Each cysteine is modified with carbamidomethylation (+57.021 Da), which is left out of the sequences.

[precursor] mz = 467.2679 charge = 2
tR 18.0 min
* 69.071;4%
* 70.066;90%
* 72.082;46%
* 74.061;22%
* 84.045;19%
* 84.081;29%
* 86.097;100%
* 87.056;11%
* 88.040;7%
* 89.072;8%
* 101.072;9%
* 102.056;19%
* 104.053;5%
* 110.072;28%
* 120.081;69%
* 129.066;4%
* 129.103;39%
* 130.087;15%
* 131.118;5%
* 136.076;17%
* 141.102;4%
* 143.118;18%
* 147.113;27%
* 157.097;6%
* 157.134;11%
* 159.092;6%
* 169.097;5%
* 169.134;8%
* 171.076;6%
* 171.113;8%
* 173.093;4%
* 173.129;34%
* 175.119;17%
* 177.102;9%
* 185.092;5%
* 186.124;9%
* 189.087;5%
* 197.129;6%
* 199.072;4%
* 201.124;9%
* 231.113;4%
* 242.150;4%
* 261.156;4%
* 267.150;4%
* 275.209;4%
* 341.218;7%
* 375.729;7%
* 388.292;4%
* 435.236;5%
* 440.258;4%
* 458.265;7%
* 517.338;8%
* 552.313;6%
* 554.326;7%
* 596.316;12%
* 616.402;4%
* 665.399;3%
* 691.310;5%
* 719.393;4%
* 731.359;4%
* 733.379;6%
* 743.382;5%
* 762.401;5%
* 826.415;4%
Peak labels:
147.113: y1
388.292: y3
517.338: y4
616.402: y5
129.103: y1-H2O
130.087: y1-NH3
199.072: b2-H2O
102.056: a1
189.087: a2
458.265: precursor-H2O(2+)
72.082: immonium V
74.061: immonium T
84.045: immonium E-H2O
84.081: immonium K-NH3
86.097: immonium L/I
Possible sequences:
1. ESTVEKLK - 50%
2. MVWELKK - 45%
The fragments do not clearly separate these candidates.

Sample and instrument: The digestion used trypsin. Note that fragmentation was by HCD.